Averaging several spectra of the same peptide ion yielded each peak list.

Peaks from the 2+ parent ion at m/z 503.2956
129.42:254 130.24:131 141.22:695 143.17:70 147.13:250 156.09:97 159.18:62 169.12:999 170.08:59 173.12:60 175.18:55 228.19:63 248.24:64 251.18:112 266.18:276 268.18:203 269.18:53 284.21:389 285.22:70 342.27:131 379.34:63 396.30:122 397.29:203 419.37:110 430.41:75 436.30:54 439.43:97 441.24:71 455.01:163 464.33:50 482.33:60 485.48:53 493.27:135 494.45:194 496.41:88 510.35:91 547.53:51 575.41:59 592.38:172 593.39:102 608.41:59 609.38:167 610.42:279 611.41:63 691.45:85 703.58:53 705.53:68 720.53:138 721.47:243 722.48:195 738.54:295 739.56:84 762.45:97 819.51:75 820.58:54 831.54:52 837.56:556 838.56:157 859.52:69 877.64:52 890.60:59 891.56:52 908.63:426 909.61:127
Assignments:
- 147.13: y1 +K
- 284.21: y2 +H
- 397.29: y3 +L
- 496.41: y4 +V
- 610.42: y5 +N
- 738.54: y6 +Q
- 837.56: y7 +V
- 419.37: y7(2+)
- 908.63: y8 +A
- 455.01: y8(2+)
- 169.12: b2 +PA
- 268.18: b3 +V
- 396.30: b4 +Q
- 510.35: b5 +N
- 609.38: b6 +V
- 722.48: b7 +L
- 859.52: b8 +H
- 266.18: y2-H2O
- 721.47: y6-NH3
- 819.51: y7-H2O
- 890.60: y8-H2O
- 493.27: b5-NH3
- 592.38: b6-NH3
- 705.53: b7-NH3
- 141.22: a2
- 482.33: a5
- 831.54: a8
- 494.45: parent-H2O(2+)
- 611.41: y5 iso1
- 739.56: y6 iso1
- 838.56: y7 iso1
- 909.61: y8 iso1
Best match: PAVQNVLHK (0.99)
Modifications: none
Formula: C45H76N14O12
Backbone bonds with an ion: 8 of 8

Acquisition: The sample was prepared from Zea mays. The data were collected using HCD fragmentation. Low-resolution MS/MS; allow 0.5 m/z on fragment masses.